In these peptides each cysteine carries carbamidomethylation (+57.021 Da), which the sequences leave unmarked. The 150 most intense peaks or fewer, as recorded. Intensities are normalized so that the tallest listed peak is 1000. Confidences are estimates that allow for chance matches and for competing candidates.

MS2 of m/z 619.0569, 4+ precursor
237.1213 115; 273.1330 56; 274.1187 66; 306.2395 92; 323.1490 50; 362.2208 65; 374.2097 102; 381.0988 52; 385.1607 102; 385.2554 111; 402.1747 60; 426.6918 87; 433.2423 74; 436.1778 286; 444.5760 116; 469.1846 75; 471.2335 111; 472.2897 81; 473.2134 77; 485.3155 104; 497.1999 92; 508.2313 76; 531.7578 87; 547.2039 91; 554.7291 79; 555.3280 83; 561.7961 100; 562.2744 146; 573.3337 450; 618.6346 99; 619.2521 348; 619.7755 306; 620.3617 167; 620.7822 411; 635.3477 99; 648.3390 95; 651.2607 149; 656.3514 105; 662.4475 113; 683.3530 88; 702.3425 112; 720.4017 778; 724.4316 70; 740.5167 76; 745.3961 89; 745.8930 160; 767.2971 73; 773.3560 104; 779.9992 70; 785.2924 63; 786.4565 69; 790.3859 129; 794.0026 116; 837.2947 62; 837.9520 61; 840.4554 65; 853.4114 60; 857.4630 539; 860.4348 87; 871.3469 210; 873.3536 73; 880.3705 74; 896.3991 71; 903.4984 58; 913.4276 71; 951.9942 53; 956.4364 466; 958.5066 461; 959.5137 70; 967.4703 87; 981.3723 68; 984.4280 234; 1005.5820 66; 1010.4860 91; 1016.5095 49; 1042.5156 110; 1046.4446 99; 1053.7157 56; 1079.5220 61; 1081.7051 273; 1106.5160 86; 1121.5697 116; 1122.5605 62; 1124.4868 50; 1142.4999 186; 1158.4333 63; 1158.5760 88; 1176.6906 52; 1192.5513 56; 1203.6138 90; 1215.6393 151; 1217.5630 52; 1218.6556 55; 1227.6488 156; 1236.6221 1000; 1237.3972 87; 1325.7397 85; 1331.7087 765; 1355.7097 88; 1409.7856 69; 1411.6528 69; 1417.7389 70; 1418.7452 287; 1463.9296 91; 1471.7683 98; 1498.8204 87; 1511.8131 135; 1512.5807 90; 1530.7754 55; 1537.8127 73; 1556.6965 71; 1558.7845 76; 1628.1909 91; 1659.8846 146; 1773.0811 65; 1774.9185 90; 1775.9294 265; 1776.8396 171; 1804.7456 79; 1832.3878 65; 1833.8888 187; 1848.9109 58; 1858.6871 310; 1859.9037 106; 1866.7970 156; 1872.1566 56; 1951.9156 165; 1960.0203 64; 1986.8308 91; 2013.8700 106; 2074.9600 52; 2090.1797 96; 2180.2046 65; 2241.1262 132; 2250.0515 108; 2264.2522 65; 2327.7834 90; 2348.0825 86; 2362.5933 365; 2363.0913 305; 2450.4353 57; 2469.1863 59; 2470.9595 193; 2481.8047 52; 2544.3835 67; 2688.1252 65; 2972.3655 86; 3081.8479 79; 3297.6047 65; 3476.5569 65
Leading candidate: NDFHHYGLASPIYTHFTSPIR (99%)
Modifications: none | Formula: C115H161N31O31 | Calculated mass: 2472.1975 Da | Precursor error: +0.4 ppm | Bonds covered: 14 of 20 | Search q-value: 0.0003 | Protein's organism: Mus musculus | Neutral mass: 2472.198 Da | Cleavage: one end was not made by the enzyme | Residues whose order the peaks leave open: N1-H4, P11-I12, P19-R21
Ion assignments: 374.2097 internal PIY; 385.2554 y3; 402.1747 internal YTH; 436.1778 b7²⁺; 444.5760 y11³⁺; 471.2335 internal HYGL; 472.2897 y4; 473.2134 internal HFTS; 555.3280 y5-H2O; 573.3337 y5; 651.2607 b5; 720.4017 y6; 745.3961 y13²⁺; 745.8930 y13²⁺ isotope; 857.4630 y7; 871.3469 b7; 956.4364 a8; 958.5066 y8; 959.5137 y8 isotope; 984.4280 b8; 1121.5697 y9; 1124.4868 b10-H2O; 1142.4999 b10; 1331.7087 y11; 1418.7452 y12; 1471.7683 y13-H2O; 1659.8846 y15; 1960.0203 y17

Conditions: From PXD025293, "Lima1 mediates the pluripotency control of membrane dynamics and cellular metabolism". The sample originates from Mus musculus. Conditions of this sample: treatment: proximity-dependent biotinylation of Lima1 interactors; extract: anti-biotin antibody enrichment of biotinylated peptides. Peptides were produced with trypsin as the protease. Data were collected on timsTOF Pro. The software merged each recognised isotope cluster into one peak at charge 1.